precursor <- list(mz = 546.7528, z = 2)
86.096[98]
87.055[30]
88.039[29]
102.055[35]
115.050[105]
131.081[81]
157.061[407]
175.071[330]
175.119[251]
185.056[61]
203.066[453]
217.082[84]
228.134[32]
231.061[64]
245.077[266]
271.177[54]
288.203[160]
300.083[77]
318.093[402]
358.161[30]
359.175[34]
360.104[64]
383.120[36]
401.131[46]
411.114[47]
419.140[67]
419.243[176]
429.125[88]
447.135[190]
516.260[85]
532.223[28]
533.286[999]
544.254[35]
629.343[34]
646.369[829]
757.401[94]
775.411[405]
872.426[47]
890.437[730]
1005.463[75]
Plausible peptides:
1. SDDEINMLR [0.99]
Chemical formula: C43H73N13O18S
Monoisotopic mass: 1091.4917 Da
Error: -0.6 ppm
Explained intensity: 89%
Cleavages seen: 8 of 8
Measured neutral mass: 1091.491 Da
Residues whose order the peaks leave open: none
Peak identities:
86.096: Imm-L/I
87.055: Imm-N
88.039: Imm-D
102.055: Imm-E
175.071: a2
175.119: y1
185.056: b2-H2O
203.066: b2
217.082: int(DE-CO)
228.134: int(IN)
231.061: int(DD)
245.077: int(DE)
271.177: y2-NH3
288.203: y2
300.083: b3-H2O
318.093: b3
358.161: int(DEI)
359.175: int(INM)
360.104: int(DDE)
419.140: a4
419.243: y3
429.125: b4-H2O
447.135: b4
516.260: y4-NH3
533.286: y4
629.343: y5-NH3
646.369: y5
757.401: y6-H2O
775.411: y6
872.426: y7-H2O
890.437: y7
1005.463: y8

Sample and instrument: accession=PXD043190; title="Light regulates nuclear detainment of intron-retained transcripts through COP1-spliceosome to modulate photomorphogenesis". Species of origin: Arabidopsis thaliana. The sample: genotype: DCS3 overexpression (HA tag); treatment: immunoprecipitation bait DCS3 (HA tag). Enzymatic digestion was performed using trypsin. Acquisition: HCD on Orbitrap Fusion.